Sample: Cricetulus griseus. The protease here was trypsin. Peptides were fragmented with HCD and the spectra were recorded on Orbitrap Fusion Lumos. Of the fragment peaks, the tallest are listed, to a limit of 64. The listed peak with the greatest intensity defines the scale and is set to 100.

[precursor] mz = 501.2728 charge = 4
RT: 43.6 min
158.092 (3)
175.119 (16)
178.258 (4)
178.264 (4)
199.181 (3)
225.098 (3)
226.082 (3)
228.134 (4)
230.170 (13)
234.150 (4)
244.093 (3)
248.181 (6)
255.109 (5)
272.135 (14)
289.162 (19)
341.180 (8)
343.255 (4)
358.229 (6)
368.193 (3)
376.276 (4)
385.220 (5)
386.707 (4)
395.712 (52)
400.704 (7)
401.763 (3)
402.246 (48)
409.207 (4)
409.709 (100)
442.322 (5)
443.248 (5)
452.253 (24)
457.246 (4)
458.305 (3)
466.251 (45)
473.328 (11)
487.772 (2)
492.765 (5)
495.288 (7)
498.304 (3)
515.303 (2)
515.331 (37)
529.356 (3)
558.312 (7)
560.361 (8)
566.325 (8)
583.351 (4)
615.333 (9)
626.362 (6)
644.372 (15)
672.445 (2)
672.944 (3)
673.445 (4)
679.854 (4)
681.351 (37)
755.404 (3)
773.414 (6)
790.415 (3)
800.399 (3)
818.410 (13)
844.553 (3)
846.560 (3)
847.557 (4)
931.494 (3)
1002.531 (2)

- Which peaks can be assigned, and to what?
  175.119 is y1 +R, 289.162 is y2 +N, 402.246 is y3 +I, 515.331 is y4 +I, 644.372 is y5 +E, 773.414 is y6 +E, 358.229 is b1 +[TMT6plex]-Q, 495.288 is b2 +H, 566.325 is b3 +A, 681.351 is b4 +D, 341.180 is b4(2+), 818.410 is b5 +H, 409.709 is b5(2+), 931.494 is b6 +L, 466.251 is b6(2+), 1002.531 is b7 +A, 558.312 is b8(2+) +L, 615.333 is b9(2+) +N, 679.854 is b10(2+) +E, 158.092 is y1-NH3, 272.135 is y2-NH3, 385.220 is y3-NH3, 498.304 is y4-NH3, 626.362 is y5-H2O, 755.404 is y6-H2O, 800.399 is b5-H2O, 400.704 is b5-H2O(2+), 457.246 is b6-H2O(2+), 492.765 is b7-H2O(2+), 790.415 is a5, 226.082 is internal NE-H2O, 228.134 is internal LN, 244.093 is internal NE, 230.170 is cleaved tag

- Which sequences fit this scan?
  [TMT6plex]-QHADHLALNEEIINR (99%)

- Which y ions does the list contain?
  y1, y2, y3, y4, y5 and y6.